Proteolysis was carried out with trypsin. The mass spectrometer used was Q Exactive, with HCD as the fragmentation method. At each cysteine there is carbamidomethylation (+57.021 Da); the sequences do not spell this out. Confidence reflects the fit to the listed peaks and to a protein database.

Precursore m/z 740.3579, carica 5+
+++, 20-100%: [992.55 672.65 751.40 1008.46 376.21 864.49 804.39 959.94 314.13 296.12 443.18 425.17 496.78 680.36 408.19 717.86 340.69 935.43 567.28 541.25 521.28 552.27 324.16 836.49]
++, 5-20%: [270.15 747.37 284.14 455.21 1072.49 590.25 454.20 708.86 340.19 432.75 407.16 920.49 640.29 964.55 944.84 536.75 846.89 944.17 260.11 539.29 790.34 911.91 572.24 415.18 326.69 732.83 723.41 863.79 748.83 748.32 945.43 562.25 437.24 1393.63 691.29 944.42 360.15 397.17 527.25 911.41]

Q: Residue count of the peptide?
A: The peptide is 32 residues long.

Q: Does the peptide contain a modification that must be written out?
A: Nope.

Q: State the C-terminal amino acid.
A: Lysine, i.e. K.

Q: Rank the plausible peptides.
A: RHCILAIQPDTEFTPPELDASSFHMGPELCTK
Chance of being right: 99%

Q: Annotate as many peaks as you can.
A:
408.19,y3+
521.28,y4+
747.37,y6+
804.39,y7+
935.43,y8+
1072.49,y9+
536.75,y9++
1393.63,y12+
732.83,y13++
790.34,y14++
846.89,y15++
911.41,y16++
959.94,y17++
640.29,y17+++
1008.46,y18++
672.65,y18+++
945.43,y25+++
454.20,b3+
567.28,b4+
284.14,b4++
680.36,b5+
340.69,b5++
751.40,b6+
376.21,b6++
864.49,b7+
432.75,b7++
992.55,b8+
496.78,b8++
717.86,b12++
708.86,b12-H2O++
539.29,a4+
723.41,a6+
836.49,a7+
964.55,a8+
296.12,int(PDT-H2O)
314.13,int(PDT)
324.16,int(PPE)
340.19,int(PEL)
437.24,int(PPEL)
443.18,int(PDTE)
455.21,int(PELD)
552.27,int(PPELD)
590.25,int(PDTEF)
691.29,int(PDTEFT)
911.91,y16++ 13C